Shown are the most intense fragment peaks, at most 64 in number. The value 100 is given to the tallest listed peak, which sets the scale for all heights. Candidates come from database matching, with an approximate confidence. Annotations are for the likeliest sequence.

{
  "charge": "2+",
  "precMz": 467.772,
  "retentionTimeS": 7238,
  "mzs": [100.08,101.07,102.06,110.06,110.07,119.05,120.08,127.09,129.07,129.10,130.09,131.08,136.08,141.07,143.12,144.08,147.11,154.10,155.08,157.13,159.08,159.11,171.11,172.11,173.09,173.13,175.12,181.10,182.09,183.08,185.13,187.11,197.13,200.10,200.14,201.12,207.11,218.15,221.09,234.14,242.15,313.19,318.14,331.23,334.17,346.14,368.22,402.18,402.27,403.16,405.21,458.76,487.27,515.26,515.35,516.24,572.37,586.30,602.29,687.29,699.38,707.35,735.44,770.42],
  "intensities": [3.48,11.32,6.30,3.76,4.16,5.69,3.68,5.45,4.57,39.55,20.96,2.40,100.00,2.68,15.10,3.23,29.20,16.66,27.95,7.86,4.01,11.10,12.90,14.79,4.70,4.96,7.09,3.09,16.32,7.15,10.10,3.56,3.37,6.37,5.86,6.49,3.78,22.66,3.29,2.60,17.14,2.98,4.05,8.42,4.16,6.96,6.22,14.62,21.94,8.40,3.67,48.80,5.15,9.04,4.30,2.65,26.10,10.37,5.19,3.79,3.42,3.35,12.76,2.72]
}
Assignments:
147.11: y1
218.15: y2
331.23: y3
402.27: y4
515.35: y5
572.37: y6
735.44: y7
368.22: y7^2+
200.10: b2
129.10: y1-18
130.09: y1-17
200.14: y2-18
201.12: y2-17
182.09: b2-18
183.08: b2-17
346.14: b3-17
402.18: b4-18
403.16: b4-17
515.26: b5-18
516.24: b5-17
586.30: b6-18
699.38: b7-18
770.42: b8-18
101.07: a1
172.11: a2
458.76: parent-18^2+
143.12: internal-GI-28
157.13: internal-IA-28
171.11: internal-GI
185.13: internal-IA
221.09: internal-YG
242.15: internal-GIA
334.17: internal-YGI
405.21: internal-AYGI
136.08: immonium Y
Best match: QAYGIALAK, 99%
Mods: none; Intensity explained: 77%; Organism: Brugia malayi; Precursor neutral mass: 933.529 Da; Residues whose order the peaks leave open: Q1-A2

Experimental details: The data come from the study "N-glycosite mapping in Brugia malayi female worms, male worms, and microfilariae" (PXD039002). The sample originates from Brugia malayi. Cleaved with trypsin. Measurements were performed with Q Exactive as the instrument.